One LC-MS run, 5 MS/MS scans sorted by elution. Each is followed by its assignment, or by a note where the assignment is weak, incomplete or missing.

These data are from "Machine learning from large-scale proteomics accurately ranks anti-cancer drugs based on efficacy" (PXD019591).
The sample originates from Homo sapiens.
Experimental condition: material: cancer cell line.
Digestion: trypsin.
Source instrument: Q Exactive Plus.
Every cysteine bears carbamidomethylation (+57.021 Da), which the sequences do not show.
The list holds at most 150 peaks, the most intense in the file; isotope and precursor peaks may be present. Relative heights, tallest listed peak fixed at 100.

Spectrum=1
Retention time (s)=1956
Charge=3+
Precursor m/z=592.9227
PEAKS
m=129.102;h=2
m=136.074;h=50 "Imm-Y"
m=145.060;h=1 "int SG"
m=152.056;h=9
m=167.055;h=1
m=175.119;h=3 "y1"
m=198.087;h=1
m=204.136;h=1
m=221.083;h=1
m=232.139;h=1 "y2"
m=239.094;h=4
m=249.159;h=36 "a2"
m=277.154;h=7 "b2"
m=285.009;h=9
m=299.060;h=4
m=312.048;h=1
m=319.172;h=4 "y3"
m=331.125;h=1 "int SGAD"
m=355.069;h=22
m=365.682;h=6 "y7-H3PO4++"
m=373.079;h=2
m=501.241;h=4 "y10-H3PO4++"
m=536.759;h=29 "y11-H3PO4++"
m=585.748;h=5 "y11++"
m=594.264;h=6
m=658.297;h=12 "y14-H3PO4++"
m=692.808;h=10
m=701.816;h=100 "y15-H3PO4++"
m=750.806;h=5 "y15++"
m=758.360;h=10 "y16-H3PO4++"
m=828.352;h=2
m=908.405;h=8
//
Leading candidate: YLSGADAGVDRGS(+79.97)ESGR 90% or YLSGADAGVDRGSES(+79.97)GR 5%
Too few site-determining ions to place the modification firmly.
Share of listed intensity explained: 77%; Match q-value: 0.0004

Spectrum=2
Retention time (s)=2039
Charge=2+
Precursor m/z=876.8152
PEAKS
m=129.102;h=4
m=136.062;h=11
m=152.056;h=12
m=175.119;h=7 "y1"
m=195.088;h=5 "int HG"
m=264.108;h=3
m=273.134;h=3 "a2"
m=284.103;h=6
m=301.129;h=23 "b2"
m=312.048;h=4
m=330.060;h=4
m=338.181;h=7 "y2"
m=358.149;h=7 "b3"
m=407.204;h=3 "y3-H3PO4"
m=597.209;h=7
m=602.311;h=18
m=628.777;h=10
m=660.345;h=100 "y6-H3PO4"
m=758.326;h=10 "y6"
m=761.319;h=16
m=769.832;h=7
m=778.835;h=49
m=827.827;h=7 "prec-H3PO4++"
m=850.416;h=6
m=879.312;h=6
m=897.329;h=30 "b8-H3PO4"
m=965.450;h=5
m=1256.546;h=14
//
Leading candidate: YHGHS(+79.97)MSDPGVS(+79.97)YR 50% or YHGHSMS(+79.97)DPGVS(+79.97)YR 40%
Too few site-determining ions to place the modification firmly.

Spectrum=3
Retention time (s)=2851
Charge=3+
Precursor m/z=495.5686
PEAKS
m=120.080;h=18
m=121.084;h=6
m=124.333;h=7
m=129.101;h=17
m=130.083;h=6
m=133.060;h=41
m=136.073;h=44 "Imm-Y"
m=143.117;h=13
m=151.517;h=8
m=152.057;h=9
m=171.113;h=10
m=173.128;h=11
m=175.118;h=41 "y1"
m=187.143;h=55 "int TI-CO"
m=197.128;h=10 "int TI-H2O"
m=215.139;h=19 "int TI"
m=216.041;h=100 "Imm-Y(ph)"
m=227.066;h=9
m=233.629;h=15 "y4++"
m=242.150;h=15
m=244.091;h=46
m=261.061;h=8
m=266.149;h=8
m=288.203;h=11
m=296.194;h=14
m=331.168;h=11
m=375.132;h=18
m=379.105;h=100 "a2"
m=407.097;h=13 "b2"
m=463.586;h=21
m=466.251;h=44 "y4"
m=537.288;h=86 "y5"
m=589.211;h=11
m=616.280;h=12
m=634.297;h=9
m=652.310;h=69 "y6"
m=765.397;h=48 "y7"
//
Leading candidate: YY(+79.97)VTIIDAPGHR 75% or Y(+79.97)YVTIIDAPGHR 20%
Too few site-determining ions to place the modification firmly.

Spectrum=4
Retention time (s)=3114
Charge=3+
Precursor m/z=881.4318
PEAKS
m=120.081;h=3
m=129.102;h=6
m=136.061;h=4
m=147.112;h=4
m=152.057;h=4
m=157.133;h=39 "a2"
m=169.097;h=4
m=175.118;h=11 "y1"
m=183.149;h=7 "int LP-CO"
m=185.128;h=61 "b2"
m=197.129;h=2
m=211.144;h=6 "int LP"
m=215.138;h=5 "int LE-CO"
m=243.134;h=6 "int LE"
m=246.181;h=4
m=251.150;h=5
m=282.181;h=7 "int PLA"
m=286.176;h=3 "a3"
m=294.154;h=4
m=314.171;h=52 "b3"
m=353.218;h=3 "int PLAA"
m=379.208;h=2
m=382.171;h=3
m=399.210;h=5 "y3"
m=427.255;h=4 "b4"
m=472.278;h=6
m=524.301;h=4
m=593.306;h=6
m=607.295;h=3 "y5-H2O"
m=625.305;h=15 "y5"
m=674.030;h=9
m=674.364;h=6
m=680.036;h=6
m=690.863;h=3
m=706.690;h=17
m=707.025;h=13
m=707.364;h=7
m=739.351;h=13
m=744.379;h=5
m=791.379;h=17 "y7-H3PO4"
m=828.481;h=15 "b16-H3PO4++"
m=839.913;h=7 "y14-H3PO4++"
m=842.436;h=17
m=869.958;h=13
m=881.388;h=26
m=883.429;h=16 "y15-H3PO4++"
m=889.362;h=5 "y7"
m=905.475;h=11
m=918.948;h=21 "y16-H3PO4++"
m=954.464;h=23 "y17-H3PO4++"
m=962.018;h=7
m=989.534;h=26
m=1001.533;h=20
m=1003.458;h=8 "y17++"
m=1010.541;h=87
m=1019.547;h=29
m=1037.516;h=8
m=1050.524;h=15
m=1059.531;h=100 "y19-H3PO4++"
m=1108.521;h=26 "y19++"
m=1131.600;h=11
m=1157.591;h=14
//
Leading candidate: ALELPLAASSIPRPRT(+79.97)PS(+79.97)PESHR 90% or ALELPLAASS(+79.97)IPRPRTPS(+79.97)PESHR 10%
Too few site-determining ions to place the modification firmly.
Share of listed intensity explained: 52%

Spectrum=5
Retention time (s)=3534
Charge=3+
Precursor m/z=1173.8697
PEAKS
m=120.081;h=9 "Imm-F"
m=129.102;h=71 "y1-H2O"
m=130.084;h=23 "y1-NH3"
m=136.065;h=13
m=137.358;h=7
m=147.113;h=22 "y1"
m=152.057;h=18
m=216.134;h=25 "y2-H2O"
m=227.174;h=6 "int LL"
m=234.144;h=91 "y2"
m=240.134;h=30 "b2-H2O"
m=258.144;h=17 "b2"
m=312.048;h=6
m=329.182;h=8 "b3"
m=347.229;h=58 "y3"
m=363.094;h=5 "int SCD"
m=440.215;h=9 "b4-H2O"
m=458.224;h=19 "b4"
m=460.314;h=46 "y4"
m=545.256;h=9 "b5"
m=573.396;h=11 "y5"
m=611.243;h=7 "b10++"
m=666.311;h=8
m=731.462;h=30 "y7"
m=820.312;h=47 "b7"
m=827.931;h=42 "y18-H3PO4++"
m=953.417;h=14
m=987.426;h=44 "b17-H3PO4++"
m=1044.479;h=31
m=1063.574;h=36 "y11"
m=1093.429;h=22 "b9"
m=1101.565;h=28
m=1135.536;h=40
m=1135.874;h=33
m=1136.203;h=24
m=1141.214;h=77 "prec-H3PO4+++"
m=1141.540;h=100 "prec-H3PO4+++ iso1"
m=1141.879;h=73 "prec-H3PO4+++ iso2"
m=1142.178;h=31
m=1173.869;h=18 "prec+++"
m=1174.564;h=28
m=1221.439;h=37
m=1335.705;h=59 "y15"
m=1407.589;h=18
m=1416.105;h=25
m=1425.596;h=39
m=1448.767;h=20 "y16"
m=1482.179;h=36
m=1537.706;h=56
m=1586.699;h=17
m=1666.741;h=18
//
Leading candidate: KEAESCDCLQGFQLTHS(+79.97)LGGGTGSGMGTLLISK 90% or KEAESCDCLQGFQLT(+79.97)HSLGGGTGSGMGTLLISK 5%
Too few site-determining ions to place the modification firmly.
Share of listed intensity explained: 66%